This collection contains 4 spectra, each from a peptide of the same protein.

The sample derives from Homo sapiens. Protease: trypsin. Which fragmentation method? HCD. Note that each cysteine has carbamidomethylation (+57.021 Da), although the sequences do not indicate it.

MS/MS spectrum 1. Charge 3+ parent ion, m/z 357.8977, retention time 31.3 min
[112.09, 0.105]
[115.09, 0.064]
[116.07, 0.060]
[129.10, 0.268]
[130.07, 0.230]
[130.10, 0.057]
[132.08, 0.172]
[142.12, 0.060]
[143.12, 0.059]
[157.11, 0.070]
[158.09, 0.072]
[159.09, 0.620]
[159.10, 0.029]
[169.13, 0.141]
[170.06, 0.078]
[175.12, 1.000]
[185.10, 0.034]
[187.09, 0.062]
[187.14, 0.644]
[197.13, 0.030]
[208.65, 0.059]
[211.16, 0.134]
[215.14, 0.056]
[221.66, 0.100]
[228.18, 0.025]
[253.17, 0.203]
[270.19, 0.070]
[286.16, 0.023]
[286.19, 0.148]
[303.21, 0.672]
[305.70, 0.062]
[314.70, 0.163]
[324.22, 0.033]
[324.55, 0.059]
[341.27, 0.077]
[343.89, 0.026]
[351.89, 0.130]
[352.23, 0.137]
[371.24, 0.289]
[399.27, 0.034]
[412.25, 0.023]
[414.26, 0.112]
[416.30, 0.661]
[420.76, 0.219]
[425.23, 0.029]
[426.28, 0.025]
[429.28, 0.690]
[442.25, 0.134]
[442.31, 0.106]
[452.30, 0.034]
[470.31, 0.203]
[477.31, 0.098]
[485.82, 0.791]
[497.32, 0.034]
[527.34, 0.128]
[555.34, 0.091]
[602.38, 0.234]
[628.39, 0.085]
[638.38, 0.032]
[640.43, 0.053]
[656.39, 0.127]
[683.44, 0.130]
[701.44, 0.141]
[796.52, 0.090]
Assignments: 175.12 = y1; 303.21 = y2; 416.30 = y3; 208.65 = y3^2+; 602.38 = y4; 701.44 = y5; 429.28 = y6^2+; 485.82 = y7^2+; 324.22 = y7^3+; 215.14 = b2; 371.24 = b3; 470.31 = b4; 656.39 = b5; 157.11 = y1-H2O; 158.09 = y1-NH3; 286.19 = y2-NH3; 399.27 = y3-NH3; 420.76 = y6-NH3^2+; 477.31 = y7-NH3^2+; 197.13 = b2-H2O; 452.30 = b4-H2O; 638.38 = b5-H2O; 187.14 = a2; 442.31 = a4; 628.39 = a5; 351.89 = precursor-H2O^3+; 270.19 = internal IR; 286.16 = internal VW; 442.25 = internal RVW; 555.34 = internal IRVW; 112.09 = immonium R-NH3; 159.09 = immonium W; 352.23 = precursor-H2O^3+ M+1
First choice: TIRVWLKR (prob. 99%)

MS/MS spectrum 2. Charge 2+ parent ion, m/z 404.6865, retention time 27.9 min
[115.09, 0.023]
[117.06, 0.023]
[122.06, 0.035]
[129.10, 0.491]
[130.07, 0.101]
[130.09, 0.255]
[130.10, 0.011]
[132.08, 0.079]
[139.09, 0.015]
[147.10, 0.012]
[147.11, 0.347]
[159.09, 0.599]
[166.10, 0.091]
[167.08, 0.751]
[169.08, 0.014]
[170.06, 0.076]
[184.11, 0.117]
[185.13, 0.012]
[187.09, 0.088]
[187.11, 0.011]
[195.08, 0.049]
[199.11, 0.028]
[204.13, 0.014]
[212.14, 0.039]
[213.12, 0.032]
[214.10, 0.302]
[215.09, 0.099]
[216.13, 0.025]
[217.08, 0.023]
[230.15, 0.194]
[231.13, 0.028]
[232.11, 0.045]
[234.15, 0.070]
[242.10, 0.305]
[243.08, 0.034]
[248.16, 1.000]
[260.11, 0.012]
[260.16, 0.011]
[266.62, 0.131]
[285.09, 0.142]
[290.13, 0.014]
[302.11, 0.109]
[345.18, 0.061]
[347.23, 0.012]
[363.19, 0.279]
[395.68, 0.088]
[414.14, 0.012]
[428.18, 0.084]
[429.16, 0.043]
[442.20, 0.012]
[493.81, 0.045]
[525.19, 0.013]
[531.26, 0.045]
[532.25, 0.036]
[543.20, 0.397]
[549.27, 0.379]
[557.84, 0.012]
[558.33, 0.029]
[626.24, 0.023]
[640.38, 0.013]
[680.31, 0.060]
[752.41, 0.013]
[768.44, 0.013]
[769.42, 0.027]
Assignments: 147.11 = y1; 248.16 = y2; 363.19 = y3; 549.27 = y4; 680.31 = y5; 260.11 = b2; 129.10 = y1-H2O; 130.09 = y1-NH3; 230.15 = y2-H2O; 231.13 = y2-NH3; 345.18 = y3-H2O; 531.26 = y4-H2O; 266.62 = y4-NH3^2+; 242.10 = b2-H2O; 243.08 = b2-NH3; 428.18 = b3-H2O; 429.16 = b3-NH3; 543.20 = b4-H2O; 232.11 = a2; 395.68 = precursor-H2O^2+; 217.08 = internal DT; 302.11 = internal WD; 159.09 = immonium W
First choice: QMWDTK (prob. 99%)

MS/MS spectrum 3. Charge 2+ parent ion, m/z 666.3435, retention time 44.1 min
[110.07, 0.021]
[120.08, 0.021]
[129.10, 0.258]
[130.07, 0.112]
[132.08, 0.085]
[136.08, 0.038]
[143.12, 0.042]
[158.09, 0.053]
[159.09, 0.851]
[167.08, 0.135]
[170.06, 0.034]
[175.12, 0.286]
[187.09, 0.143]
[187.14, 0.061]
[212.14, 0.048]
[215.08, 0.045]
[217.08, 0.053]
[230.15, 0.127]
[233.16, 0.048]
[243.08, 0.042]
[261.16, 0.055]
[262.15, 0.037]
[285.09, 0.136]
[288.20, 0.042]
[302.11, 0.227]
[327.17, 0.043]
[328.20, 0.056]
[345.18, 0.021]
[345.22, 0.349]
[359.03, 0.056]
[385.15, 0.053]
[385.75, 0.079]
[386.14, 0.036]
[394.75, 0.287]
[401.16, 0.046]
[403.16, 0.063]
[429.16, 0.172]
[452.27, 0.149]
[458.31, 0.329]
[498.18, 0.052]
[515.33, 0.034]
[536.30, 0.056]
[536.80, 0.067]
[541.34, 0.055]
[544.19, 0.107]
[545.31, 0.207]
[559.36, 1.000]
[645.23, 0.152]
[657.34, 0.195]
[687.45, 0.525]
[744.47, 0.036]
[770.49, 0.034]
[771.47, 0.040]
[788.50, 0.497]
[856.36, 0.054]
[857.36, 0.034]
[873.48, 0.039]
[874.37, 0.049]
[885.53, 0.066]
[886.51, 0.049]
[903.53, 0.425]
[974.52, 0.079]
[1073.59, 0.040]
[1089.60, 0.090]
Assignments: 175.12 = y1; 288.20 = y2; 345.22 = y3; 458.31 = y4; 559.36 = y5; 687.45 = y6; 788.50 = y7; 394.75 = y7^2+; 903.53 = y8; 452.27 = y8^2+; 1089.60 = y9; 545.31 = y9^2+; 243.08 = b2; 429.16 = b3; 544.19 = b4; 645.23 = b5; 874.37 = b7; 158.09 = y1-NH3; 328.20 = y3-NH3; 541.34 = y5-H2O; 770.49 = y7-H2O; 771.47 = y7-NH3; 385.75 = y7-H2O^2+; 536.30 = y9-H2O^2+; 536.80 = y9-NH3^2+; 856.36 = b7-H2O; 857.36 = b7-NH3; 215.08 = a2; 401.16 = a3; 657.34 = precursor-H2O^2+; 212.14 = internal TK-H2O; 217.08 = internal DT; 230.15 = internal TK; 302.11 = internal WD; 385.15 = internal WDT-H2O; 403.16 = internal WDT; 159.09 = immonium W
First choice: (-17.03)-QMWDTKTLGLR (prob. 99%)

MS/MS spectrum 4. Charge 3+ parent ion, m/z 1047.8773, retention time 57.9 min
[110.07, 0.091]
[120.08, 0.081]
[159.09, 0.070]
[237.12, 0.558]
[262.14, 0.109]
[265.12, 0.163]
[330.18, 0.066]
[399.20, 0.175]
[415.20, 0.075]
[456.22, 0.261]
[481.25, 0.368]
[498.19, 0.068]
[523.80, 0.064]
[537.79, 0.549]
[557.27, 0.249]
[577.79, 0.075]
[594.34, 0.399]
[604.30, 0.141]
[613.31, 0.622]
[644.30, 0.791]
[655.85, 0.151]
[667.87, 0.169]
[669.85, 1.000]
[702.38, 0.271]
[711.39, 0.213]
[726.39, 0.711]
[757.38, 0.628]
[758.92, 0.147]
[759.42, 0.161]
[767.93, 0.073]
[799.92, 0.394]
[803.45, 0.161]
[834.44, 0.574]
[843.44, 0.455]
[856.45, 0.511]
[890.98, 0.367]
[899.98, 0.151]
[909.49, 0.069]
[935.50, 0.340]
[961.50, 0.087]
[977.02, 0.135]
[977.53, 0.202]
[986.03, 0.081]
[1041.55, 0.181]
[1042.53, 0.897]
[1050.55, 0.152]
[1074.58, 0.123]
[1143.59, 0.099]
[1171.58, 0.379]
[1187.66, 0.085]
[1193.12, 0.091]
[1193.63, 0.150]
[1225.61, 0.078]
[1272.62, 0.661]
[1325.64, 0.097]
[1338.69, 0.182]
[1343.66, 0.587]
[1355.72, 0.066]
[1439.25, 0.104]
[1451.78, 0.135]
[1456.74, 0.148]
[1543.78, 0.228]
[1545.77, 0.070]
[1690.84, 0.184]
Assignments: 262.14 = y2; 399.20 = y3; 456.22 = y4; 557.27 = y5; 644.30 = y6; 757.38 = y7; 856.45 = y8; 1042.53 = y9; 1171.58 = y10; 1272.62 = y11; 1343.66 = y12; 1456.74 = y13; 1543.78 = y14; 1690.84 = y15; 1439.25 = y26^2+; 265.12 = b2; 577.79 = b10^2+; 1225.61 = b11; 613.31 = b11^2+; 1338.69 = b12; 669.85 = b12^2+; 1451.78 = b13; 726.39 = b13^2+; 799.92 = b14^2+; 843.44 = b15^2+; 899.98 = b16^2+; 935.50 = b17^2+; 986.03 = b18^2+; 1050.55 = b19^2+; 1143.59 = b20^2+; 1193.12 = b21^2+; 1325.64 = y12-H2O; 415.20 = b4-H2O; 604.30 = b11-H2O^2+; 834.44 = b15-H2O^2+; 890.98 = b16-H2O^2+; 977.02 = b18-H2O^2+; 1041.55 = b19-H2O^2+; 237.12 = a2; 110.07 = immonium H; 120.08 = immonium F; 159.09 = immonium W; 977.53 = b18-H2O^2+ M+1; 1193.63 = b21^2+ M+1
First choice: TYPAHQNRVSAIIFSLATEWVISTGHDK (prob. 99%)

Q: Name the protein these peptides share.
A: WD repeat and FYVE domain-containing protein 1 (WDFY1, Q8IWB7).

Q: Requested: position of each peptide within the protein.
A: TIRVWLKR (47-54), TYPAHQNRVSAIIFSLATEWVISTGHDK (109-136), QMWDTK (300-305), QMWDTKTLGLR (300-310).

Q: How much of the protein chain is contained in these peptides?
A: The peptides cover 47 of the 410 residues, i.e. 11%.